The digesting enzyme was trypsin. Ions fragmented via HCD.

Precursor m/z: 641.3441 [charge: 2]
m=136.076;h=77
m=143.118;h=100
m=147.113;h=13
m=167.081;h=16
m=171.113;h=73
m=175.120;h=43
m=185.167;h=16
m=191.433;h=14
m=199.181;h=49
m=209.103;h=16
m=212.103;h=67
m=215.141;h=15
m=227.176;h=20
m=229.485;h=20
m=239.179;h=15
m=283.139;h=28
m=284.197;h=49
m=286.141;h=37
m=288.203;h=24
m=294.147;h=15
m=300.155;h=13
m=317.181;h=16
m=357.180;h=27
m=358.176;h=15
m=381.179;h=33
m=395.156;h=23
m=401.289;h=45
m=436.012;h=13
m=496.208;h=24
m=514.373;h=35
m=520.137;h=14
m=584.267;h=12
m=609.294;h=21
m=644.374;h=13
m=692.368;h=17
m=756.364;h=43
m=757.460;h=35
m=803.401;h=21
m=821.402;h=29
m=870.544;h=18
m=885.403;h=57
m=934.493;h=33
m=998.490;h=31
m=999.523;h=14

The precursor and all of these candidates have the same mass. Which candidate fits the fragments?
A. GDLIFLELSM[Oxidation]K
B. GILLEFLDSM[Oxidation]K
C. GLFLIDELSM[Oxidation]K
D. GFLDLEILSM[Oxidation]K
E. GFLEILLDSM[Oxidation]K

B

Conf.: 99%
Matched peaks:
y(1) +K 147.11
y(2) +M[Oxidation] 294.15
y(3) +S 381.18
y(4) +D 496.21
y(5) +L 609.29
y(6) +F 756.36
y(7) +E 885.40
y(8) +L 998.49
b(2) +GI 171.11
b(3) +L 284.20
y(3)-CH4SO 317.18
y(7)-CH4SO 821.40
y(8)-CH4SO 934.49
a(2) 143.12